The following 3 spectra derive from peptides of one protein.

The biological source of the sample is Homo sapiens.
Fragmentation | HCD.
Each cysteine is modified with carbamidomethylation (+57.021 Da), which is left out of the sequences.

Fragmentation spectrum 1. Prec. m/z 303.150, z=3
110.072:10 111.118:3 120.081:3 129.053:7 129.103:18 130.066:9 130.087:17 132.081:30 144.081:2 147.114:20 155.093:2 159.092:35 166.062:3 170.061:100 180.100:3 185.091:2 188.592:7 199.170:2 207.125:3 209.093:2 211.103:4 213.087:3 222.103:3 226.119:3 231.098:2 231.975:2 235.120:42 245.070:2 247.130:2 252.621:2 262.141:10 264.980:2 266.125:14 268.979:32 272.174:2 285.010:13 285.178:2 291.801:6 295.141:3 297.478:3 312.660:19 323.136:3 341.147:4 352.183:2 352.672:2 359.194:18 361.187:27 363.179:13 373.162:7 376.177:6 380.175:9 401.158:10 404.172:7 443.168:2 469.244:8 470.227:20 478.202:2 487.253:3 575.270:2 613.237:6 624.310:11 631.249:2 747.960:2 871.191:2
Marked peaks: 159.092 [immonium W]; 361.187 [y6(2+)]; 147.114 [y1]; 470.227 [y4-17]; 312.660 [y5(2+)]; 359.194 [y3]; 129.103 [y1-18]; 130.087 [y1-17]; 363.179 [int(PHQ)]; 624.310 [y5]; 110.072 [immonium H]; 262.141 [y2]; 469.244 [y4-18]; 341.147 [int(QPN[Deamidated])]; 211.103 [b3(2+)]; 180.100 [y3(2+)]; 297.478 [precursor-17(3+)]; 487.253 [y4]; 352.672 [y6-17(2+)]; 478.202 [int(HQPN[Deamidated])]
What it could be:
1. WPHQPN[Deamidated]K (0.90)

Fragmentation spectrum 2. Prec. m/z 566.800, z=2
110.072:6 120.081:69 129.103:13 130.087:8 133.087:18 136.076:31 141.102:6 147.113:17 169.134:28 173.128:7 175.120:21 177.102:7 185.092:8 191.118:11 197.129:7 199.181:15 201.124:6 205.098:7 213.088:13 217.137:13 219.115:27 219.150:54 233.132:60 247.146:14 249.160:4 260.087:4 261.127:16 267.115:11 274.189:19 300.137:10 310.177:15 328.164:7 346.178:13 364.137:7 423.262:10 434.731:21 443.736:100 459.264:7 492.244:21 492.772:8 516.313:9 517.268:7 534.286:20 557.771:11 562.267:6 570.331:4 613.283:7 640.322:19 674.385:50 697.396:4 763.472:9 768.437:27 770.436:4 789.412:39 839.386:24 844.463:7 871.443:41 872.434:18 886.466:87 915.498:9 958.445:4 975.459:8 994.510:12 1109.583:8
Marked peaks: 443.736 [y8(2+)]; 886.466 [y8]; 120.081 [immonium F]; 219.150 [a2]; 674.385 [y6]; 789.412 [y7]; 175.120 [y1]; 434.731 [y8-18(2+)]; 274.189 [y2]; 247.146 [b2]; 213.088 [int(PD)]; 516.313 [y4]; 185.092 [int(PD-28)]; 517.268 [y9(2+)]; 613.283 [int(PDGTLE)]
What it could be:
1. VFPDGTLEVR (0.90)

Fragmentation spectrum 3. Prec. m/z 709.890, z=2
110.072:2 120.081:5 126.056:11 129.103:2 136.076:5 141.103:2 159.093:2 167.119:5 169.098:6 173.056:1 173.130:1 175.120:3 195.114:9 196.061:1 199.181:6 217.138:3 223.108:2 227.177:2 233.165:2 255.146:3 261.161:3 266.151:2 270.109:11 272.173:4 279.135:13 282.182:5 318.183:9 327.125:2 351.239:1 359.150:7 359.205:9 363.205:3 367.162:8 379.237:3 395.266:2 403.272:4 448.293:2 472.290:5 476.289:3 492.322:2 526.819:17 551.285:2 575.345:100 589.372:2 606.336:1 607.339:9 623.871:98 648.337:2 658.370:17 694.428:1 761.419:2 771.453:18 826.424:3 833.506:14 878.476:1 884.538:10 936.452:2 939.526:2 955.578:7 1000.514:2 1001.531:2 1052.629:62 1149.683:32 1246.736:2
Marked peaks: 575.345 [y10(2+)]; 623.871 [y11(2+)]; 1052.629 [y9]; 1149.683 [y10]; 771.453 [y6]; 526.819 [y9(2+)]; 658.370 [y5]; 270.109 [b3]; 884.538 [y7]; 195.114 [int(PP)]; 359.205 [y3]; 367.162 [b4]; 955.578 [y8]; 169.098 [int(PA)]; 199.181 [int(IL-28)]; 472.290 [y4]; 282.182 [int(PAI)]; 167.119 [int(PP-28)]; 272.173 [y2]; 363.205 [int(PPPA)]; 476.289 [int(PPPAI)]; 175.120 [y1]; 379.237 [int(PPAI)]; 255.146 [y2-17]; 227.177 [int(IL)]; 1246.736 [y11]; 761.419 [b8]; 648.337 [b7]; 492.322 [int(PPAIL)]; 141.103 [int(PA-28)]; 395.266 [int(PAIL)]; 266.151 [int(PPA)]; 589.372 [int(PPPAIL)]; 159.093 [immonium W]; 173.056 [b2]; 694.428 [int(PAILWL)]
What it could be:
1. GDPPPAILWLSPR (0.90)

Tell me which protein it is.
Leucine-rich repeat and immunoglobulin-like domain-containing nogo receptor-interacting protein 1 (LINGO1, Q96FE5).

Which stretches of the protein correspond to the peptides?
GDPPPAILWLSPR (450-462), VFPDGTLEVR (476-485), WPHQPNK (521-527).

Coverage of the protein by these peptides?
The peptides cover 30 of the 620 residues, i.e. 5%.